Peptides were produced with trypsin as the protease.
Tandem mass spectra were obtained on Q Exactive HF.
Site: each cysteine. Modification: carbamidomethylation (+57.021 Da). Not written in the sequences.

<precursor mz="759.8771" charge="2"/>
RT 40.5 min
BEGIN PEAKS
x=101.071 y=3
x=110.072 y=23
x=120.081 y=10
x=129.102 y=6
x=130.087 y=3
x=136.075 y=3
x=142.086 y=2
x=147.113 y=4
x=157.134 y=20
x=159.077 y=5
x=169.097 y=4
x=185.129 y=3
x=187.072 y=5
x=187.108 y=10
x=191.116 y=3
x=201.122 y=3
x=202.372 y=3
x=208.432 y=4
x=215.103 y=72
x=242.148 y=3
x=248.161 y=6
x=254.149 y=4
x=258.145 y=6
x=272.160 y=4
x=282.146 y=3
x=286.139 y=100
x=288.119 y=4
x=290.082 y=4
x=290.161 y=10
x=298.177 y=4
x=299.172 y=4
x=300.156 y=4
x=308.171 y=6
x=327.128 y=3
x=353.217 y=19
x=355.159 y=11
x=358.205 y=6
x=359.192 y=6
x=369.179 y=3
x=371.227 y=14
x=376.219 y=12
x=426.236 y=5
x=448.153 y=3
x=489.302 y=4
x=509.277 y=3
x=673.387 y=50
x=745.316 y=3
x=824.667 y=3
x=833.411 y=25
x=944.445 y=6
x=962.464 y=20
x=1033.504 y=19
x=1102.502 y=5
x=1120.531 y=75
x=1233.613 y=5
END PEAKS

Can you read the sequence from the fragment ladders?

Given a precursor m/z of 759.8771 and a charge of 2+, the neutral mass equals 1517.740 Da.

The y series is read from the C-terminus and starts from water plus a proton (19.018):
y1 147.113: +128.095 = K
y2 248.161: +101.048 = T
y3 376.219: +128.058 = Q
y4 489.302: +113.083 = L/I
y6 673.387: +184.085 = a gap (could be P + S, in either order)
y7 833.411: +160.024 = C(+57.02)
y8 962.464: +129.053 = E
y9 1033.504: +71.040 = A
y10 1120.531: +87.027 = S
y11 1233.613: +113.082 = L/I
Delta mass, final y ion to intact peptide (MH+): 285.13 = a gap (could be E + R, or V + W, in either order)

From the N-terminus, the b series, with one proton (1.007) as its origin:
b2 215.103: +214.096 = a gap (could be D + V, in either order)
b3 286.139: +71.036 = A

The steps fix (214.096 Da)ALSAEC(184.085 Da)LQTK, where a mass stands for residues that they leave open. Leu and Ile weigh the same, so both are written L.

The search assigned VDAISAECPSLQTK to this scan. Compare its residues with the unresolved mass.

VD weighs 214.095, for the gap of 214.096.
PS weighs 184.085, for the gap of 184.085.
The peptide's calculated mass is 1517.740 Da.

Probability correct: 99%
Fragment ions:
Imm-Q	101.071
y1-H2O	129.102
y1-NH3	130.087
y1	147.113
internal-AI-CO	157.134
internal-SA	159.077
internal-AI	185.129
internal-DA	187.072
a2	187.108
internal-IS	201.122
b2	215.103
internal-LQ	242.148
y2	248.161
internal-AIS-H2O	254.149
a3	258.145
internal-AIS	272.160
b3	286.139
internal-SAE	288.119
internal-EC	290.082
internal-PSL	298.177
internal-DAI	300.156
y3-H2O	358.205
y3-NH3	359.192
y3	376.219
internal-PSLQ	426.236
internal-SAEC	448.153
y4	489.302
y6	673.387
y7	833.411
y8-H2O	944.445
y8	962.464
y9	1033.504
y10	1120.531
y11	1233.613